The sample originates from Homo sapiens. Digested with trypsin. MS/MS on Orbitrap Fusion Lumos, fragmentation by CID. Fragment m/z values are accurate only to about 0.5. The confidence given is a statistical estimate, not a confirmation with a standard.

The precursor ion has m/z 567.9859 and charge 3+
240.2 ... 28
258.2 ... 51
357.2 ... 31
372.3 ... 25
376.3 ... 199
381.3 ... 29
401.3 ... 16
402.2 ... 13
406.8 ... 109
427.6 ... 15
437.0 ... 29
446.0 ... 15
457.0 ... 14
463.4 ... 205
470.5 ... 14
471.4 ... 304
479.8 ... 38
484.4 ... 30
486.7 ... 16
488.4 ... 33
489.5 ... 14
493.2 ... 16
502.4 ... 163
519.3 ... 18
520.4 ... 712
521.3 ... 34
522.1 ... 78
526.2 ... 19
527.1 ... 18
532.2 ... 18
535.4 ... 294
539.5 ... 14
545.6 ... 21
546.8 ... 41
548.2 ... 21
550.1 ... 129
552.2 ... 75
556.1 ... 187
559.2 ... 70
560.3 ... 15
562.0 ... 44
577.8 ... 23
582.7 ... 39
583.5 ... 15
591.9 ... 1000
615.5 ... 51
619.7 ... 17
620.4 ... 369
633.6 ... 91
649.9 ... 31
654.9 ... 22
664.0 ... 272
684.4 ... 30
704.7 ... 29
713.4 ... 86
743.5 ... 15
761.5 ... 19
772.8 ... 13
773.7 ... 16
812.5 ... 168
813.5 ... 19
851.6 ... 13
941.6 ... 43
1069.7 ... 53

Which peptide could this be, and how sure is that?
{"[TMT6plex]-EEPQVEQLGSK[TMT6plex]": "99%"}

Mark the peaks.
y5-H2O²⁺ = 372.3 | y1 = 376.3 | y5²⁺ = 381.3 | b5²⁺ = 406.8 | y2 = 463.4 | b6²⁺ = 471.4 | b2 = 488.4 | b2 13C = 489.5 | y3-H2O = 502.4 | y3 = 520.4 | y3 13C = 521.3 | b7²⁺ = 535.4 | b8²⁺ = 591.9 | y4-H2O = 615.5 | b9²⁺ = 620.4 | y4 = 633.6 | b10-H2O²⁺ = 654.9 | b10²⁺ = 664.0 | b4 = 713.4 | y5 = 761.5 | b5 = 812.5 | b5 13C = 813.5 | b6 = 941.6 | b7 = 1069.7

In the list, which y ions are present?
y1, y2, y3, y4 and y5.

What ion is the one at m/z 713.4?
The peak at m/z 713.4 is the ion b4, which here means the first 4 residues (EEPQ), charge 1+.